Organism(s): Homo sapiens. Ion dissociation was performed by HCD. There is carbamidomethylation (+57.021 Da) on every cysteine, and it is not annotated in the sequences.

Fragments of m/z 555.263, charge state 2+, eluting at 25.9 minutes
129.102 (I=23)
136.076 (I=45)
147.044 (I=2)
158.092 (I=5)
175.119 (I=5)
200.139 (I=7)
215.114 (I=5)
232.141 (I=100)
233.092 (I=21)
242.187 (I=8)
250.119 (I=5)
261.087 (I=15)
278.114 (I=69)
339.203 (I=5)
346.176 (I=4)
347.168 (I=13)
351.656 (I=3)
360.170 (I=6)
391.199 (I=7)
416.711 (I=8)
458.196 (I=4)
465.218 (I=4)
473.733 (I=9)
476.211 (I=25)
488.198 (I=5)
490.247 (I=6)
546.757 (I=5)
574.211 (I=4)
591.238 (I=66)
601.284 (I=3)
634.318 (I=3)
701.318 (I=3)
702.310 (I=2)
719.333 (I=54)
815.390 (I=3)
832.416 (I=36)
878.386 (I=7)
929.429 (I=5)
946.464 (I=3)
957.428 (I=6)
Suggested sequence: YNLKDEDGR - 99%
Chemical formula: C46H72N14O18 | Calculated monoisotopic mass: 1108.5149 Da | Intensity explained: 87% | Cleavages seen: 8 of 8 | Measured neutral mass: 1108.511 Da
Identified fragments: 175.12 (y1) | 232.14 (y2) | 347.17 (y3) | 476.21 (y4) | 591.24 (y5) | 719.33 (y6) | 360.17 (y6 2+) | 832.42 (y7) | 416.71 (y7 2+) | 946.46 (y8) | 473.73 (y8 2+) | 278.11 (b2) | 391.20 (b3) | 634.32 (b5) | 878.39 (b7) | 158.09 (y1-NH3) | 215.11 (y2-NH3) | 458.20 (y4-H2O) | 574.21 (y5-NH3) | 701.32 (y6-H2O) | 702.31 (y6-NH3) | 351.66 (y6-NH3 2+) | 815.39 (y7-NH3) | 929.43 (y8-NH3) | 465.22 (y8-NH3 2+) | 261.09 (b2-NH3) | 250.12 (a2) | 546.76 (parent-NH3 2+) | 242.19 (internal LK) | 488.20 (internal KDED) | 136.08 (Imm-Y)